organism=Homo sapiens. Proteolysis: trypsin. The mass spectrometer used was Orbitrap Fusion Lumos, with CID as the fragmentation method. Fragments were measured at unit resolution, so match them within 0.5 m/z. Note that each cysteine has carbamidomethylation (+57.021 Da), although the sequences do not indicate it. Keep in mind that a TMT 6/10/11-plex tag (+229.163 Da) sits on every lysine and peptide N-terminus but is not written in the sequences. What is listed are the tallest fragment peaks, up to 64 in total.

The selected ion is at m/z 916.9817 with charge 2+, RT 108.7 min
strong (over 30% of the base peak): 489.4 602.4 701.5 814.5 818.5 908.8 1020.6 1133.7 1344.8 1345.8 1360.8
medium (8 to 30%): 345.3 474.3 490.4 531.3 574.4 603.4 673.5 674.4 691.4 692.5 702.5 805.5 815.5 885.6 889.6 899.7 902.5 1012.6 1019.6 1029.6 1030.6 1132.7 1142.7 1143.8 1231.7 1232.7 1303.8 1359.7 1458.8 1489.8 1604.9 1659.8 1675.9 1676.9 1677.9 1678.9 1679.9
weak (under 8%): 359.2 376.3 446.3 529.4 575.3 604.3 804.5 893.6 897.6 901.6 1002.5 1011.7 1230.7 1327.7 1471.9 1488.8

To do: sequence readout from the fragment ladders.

The uncharged mass of the precursor at m/z 916.9817 (2+) is 1831.949 Da.

In the y series, reading runs from the C-terminus and begins at water plus a proton (19.018):
y? 376.3: +357.3 = maybe K(+229.16)
y? 489.4: +113.1 = L/I
y? 604.3: +114.9 = D
y? 691.4: +87.1 = S
y? 804.5: +113.1 = L/I
y? 1019.6: +215.1 = a gap that may be N + T, or Q + S (this step gives no order)
y? 1132.7: +113.1 = L/I
y? 1231.7: +99.0 = V
y? 1359.7: +128.0 = a gap that may be Q, or A + G (this step gives no order)
y? 1488.8: +129.1 = E
The last y ion falls 344.2 short of MH+, which corresponds to D with the terminal +229.16

The b series is read from the N-terminus and starts from a proton (1.007):
b1 345.3: +344.3 = D with the terminal +229.16
b2 474.3: +129.0 = E
b3 531.3: +57.0 = G
b4 602.4: +71.1 = A
b5 701.5: +99.1 = V
b6 814.5: +113.0 = L/I
b7 901.6: +87.1 = S
b8 1029.6: +128.0 = Q
b9 1142.7: +113.1 = L/I
b11 1344.8: +202.1 = a gap that may be A + M, or D + S, or T + T (this step gives no order)

Partial sequence: DEGAVLSQLSDL<gap 357.3>. Each L may be isoleucine.

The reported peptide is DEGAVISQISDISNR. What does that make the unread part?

357.3 = SNR (calculated 357.176)
The peptide's calculated mass is 1831.948 Da.

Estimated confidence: 99%
Labelled peaks: 376.3: y(3) | 489.4: y(4) | 604.3: y(5) | 691.4: y(6) | 804.5: y(7) | 1019.6: y(9) | 1132.7: y(10) | 1231.7: y(11) | 1359.7: y(13) | 1488.8: y(14) | 345.3: b(1) | 474.3: b(2) | 531.3: b(3) | 602.4: b(4) | 701.5: b(5) | 814.5: b(6) | 901.6: b(7) | 1029.6: b(8) | 1142.7: b(9) | 1344.8: b(11) | 359.2: y(3)-NH3 | 1002.5: y(9)-NH3 | 1471.9: y(14)-NH3 | 1011.7: b(8)-H2O | 1012.6: b(8)-NH3 | 1327.7: b(11)-NH3 | 446.3: a(2) | 574.4: a(4) | 673.5: a(5) or y(6)-H2O | 490.4: y(4) isotope | 603.4: b(4) isotope | 702.5: b(5) isotope